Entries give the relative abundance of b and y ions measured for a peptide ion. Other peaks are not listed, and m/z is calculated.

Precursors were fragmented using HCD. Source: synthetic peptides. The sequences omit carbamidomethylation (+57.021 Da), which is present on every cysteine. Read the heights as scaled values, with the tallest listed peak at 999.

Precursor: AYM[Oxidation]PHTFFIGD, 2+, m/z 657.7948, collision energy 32
* (134.04, 639) y1+
* (191.07, 889) y2+
* (235.11, 180) b2+
* (304.15, 160) y3+
* (382.14, 140) b3+
* (418.70, 110) y7++
* (432.69, 60) b7++
* (506.22, 40) b8++
* (616.25, 90) b5+
* (717.30, 180) b6+
* (836.39, 120) y7+
* (864.37, 380) b7+
* (933.45, 160) y8+
* (1011.44, 999) b8+
* (1080.48, 50) y9+
* (1124.52, 120) b9+

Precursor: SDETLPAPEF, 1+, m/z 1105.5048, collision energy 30
* (203.07, 60) b2+
* (295.13, 30) y2+
* (332.11, 70) b3+
* (392.18, 999) y3+
* (433.16, 100) b4+
* (463.22, 80) y4+
* (546.24, 50) b5+
* (560.27, 280) y5+
* (643.29, 20) b6+
* (673.36, 40) y6+
* (714.33, 20) b7+

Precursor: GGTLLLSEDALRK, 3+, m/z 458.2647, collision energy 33
* (115.05, 80) b2+
* (147.11, 120) y1+
* (208.65, 20) y3++
* (216.10, 260) b3+
* (244.17, 210) y4++
* (301.68, 130) y5++
* (303.21, 100) y2+
* (329.18, 60) b4+
* (366.21, 80) y6++
* (409.72, 549) y7++
* (416.30, 200) y3+
* (442.27, 20) b5+
* (466.26, 749) y8++
* (487.34, 390) y4+
* (522.81, 609) y9++
* (579.35, 180) y10++
* (602.36, 559) y5+
* (629.87, 10) y11++
* (731.40, 290) y6+
* (818.44, 999) y7+
* (931.52, 290) y8+
* (1044.60, 50) y9+

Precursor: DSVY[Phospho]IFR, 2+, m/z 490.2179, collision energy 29
* (175.12, 90) y1+
* (203.07, 120) b2+
* (302.13, 10) b3+
* (322.19, 160) y2+
* (389.19, 290) y5++
* (432.70, 40) y6++
* (435.27, 190) y3+
* (545.16, 30) b4+
* (678.30, 999) y4+
* (777.37, 320) y5+
* (864.40, 10) y6+